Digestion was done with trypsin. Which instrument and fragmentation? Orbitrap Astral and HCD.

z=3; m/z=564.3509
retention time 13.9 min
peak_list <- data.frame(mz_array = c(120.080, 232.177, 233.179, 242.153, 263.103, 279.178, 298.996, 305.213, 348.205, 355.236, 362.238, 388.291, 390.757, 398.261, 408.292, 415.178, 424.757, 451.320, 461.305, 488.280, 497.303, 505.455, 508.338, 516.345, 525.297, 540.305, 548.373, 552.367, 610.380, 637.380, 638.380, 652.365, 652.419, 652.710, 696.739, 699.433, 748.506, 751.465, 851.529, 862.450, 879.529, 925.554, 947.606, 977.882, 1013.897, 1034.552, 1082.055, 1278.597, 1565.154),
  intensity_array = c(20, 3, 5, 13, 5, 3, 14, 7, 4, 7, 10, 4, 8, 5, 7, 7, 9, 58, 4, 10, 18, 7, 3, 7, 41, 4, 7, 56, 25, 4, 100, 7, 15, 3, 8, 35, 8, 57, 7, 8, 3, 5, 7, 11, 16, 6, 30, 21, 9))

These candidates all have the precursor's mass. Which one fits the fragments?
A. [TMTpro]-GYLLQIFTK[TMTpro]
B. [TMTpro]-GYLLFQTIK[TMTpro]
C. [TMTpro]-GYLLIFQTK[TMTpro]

Pick A, [TMTpro]-GYLLQIFTK[TMTpro].

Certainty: 99%
Fragment ions: b3 at 638.380, y1 at 451.320, b4 at 751.465, y2 at 552.367, b2 at 525.297, y3 at 699.433, a3 at 610.380, imm(F) at 120.080, a2 at 497.303, b1 at 362.238, LLQ internal at 355.236, intact tag at 305.213, a5 at 851.529, b5 at 879.529